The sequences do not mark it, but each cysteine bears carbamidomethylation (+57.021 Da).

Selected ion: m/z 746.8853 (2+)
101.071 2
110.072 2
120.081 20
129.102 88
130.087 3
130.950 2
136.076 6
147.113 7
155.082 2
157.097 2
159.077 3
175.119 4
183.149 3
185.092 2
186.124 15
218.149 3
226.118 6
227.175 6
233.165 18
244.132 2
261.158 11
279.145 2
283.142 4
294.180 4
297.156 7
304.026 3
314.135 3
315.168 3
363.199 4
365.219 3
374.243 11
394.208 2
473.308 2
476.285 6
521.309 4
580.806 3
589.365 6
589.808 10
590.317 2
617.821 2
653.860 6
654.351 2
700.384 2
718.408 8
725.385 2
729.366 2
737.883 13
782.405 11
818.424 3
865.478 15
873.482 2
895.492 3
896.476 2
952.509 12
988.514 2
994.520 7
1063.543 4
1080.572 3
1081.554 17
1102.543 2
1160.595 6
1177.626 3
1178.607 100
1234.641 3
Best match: EGKPSEFEILTSR, 99%
Modifications: none
Elemental formula: C65H105N17O23
Calculated monoisotopic mass: 1491.7569 Da
Share of listed intensity explained: 52%
Backbone bonds with an ion: 10 of 12
Protein's organism: Helicobacter cinaedi
Precursor neutral mass: 1491.756 Da
Residues whose order the peaks leave open: E1-G2, T11-S12
Fragment annotation:
* 120.081 = F immonium
* 157.097 = internal-PS-CO
* 159.077 = a2
* 175.119 = y1
* 185.092 = internal-PS
* 186.124 = internal-GK
* 227.175 = internal-IL
* 297.156 = b3-H2O
* 314.135 = internal-PSE
* 315.168 = b3
* 363.199 = y3
* 394.208 = b4-H2O
* 476.285 = y4
* 580.806 = y10-H2O++
* 589.365 = y5
* 589.808 = y10++
* 653.860 = y11++
* 718.408 = y6
* 737.883 = prec-H2O++
* 865.478 = y7
* 994.520 = y8
* 1063.543 = y9-H2O
* 1081.554 = y9
* 1160.595 = y10-H2O
* 1178.607 = y10

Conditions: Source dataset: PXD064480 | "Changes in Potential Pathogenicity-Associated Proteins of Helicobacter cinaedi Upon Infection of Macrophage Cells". Sample origin: Helicobacter cinaedi CCUG 18818 = ATCC BAA-847. The protein sample was treated with trypsin for digestion. The mass spectrometer was Q Exactive HF.